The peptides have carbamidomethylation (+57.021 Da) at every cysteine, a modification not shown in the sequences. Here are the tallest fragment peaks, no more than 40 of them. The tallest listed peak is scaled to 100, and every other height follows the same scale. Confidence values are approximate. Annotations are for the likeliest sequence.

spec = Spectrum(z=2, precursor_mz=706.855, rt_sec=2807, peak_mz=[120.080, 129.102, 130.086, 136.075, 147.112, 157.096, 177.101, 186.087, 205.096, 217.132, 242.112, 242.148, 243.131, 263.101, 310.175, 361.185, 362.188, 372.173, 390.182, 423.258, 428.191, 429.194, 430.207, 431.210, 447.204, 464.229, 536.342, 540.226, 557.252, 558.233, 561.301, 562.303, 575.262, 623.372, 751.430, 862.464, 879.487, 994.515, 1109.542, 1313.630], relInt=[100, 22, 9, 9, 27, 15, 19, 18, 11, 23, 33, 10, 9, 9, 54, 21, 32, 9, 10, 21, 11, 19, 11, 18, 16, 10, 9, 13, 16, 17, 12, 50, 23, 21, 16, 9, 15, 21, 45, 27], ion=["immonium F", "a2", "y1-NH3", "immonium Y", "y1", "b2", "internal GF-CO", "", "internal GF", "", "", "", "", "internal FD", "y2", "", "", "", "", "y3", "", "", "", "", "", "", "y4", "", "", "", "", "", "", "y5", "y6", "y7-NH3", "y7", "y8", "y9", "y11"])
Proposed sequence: VGFDDQQSLIYK
Estimated confidence: almost certain, 99%
Alternatives: nothing close
Molecular formula: C64H97N15O21 | Matched intensity: 55% | Bond coverage: 11 of 11 | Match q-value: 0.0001 | Order not shown by the fragments: none

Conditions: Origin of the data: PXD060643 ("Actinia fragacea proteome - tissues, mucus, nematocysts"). Derived from Actinia fragacea. Recorded for this sample: extract: SDT buffer protein extract, trypsin digest. The protease used was trypsin. Acquisition: HCD on Q Exactive HF.